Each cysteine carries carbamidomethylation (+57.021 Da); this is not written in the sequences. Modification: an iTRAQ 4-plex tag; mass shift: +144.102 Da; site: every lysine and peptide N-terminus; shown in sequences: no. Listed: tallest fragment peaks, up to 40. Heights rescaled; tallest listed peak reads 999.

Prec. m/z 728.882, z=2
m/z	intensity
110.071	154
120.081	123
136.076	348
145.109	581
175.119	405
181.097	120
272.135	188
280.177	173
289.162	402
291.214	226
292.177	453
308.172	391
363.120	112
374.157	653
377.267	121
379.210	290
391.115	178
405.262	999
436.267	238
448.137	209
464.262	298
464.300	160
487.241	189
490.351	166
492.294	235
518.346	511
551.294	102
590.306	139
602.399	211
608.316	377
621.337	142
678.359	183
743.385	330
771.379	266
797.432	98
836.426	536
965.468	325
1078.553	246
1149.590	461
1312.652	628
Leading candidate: YALEGFLTENR - 0.99
Molecular formula: C63[13C]3H101N16[15N]O20
Matched intensity: 43%
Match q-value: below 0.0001
Neutral mass: 1455.749 Da
Residues the ladder does not order: F6-E9
Peaks accounted for: y1+ +R at 175.119, y2+ +N at 289.162, y7+ at 836.426, y8+ +E at 965.468, y9+ +L at 1078.553, y10+ +A at 1149.590, b1+ +Y at 308.172, b2+ +A at 379.210, b3+ +L at 492.294, b4+ +E at 621.337, b5+ +G at 678.359, y2-NH3+ at 272.135, a1+ at 280.177, a3+ at 464.300, immonium F at 120.081, immonium Y at 136.076, whole tag at 145.109

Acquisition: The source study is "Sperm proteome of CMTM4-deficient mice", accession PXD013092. In terms of species, the sample is from Mus musculus. Experimental condition: material: sperm; itraq mix: Cmtm4 knockout and wild type. The proteins were cleaved with trypsin. Mass spectrometer: Q Exactive.